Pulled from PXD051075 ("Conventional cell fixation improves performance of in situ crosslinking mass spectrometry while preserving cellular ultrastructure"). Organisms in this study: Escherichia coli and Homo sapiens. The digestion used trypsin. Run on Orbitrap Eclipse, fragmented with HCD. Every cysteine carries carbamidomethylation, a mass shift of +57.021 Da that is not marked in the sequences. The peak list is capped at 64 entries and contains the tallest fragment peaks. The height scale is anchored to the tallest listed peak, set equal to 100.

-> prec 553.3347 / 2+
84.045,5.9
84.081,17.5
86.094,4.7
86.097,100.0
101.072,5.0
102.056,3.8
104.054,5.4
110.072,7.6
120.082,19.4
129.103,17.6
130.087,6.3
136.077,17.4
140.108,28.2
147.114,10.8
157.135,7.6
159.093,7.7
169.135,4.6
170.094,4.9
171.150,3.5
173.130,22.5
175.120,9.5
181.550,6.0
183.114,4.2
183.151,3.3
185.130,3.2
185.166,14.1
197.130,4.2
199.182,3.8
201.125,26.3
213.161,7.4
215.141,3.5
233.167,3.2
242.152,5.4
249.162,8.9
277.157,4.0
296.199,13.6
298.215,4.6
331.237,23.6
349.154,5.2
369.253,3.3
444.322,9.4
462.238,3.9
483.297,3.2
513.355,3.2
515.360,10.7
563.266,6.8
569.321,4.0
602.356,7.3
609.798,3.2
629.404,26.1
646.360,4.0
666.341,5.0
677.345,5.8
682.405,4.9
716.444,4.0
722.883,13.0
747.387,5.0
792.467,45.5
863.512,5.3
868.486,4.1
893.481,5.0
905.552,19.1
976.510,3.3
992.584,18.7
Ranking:
- LSIYNALK(prop)K	0.90
Modifications: propionylation on K8
Elemental formula: C52H88N12O14
Protein's organism: Homo sapiens
Assignments:
* 147.114 = y1+
* 331.237 = y2+
* 444.322 = y3+
* 515.360 = y4+
* 629.404 = y5+
* 792.467 = y6+
* 905.552 = y7+
* 992.584 = y8+
* 201.125 = b2+
* 129.103 = y1-H2O+
* 130.087 = y1-NH3+
* 183.114 = b2-H2O+
* 296.199 = b3-H2O+
* 173.130 = a2+
* 157.135 = int(AL-CO)
* 185.130 = int(AL)
* 249.162 = int(IY-CO)
* 277.157 = int(IY)
* 298.215 = int(LK(prop))
* 349.154 = int(YNA)
* 369.253 = int(ALK(prop))
* 462.238 = int(IYNA)
* 483.297 = int(NALK(prop))
* 84.081 = imm. K-NH3
* 86.097 = imm. L/I
* 136.077 = imm. Y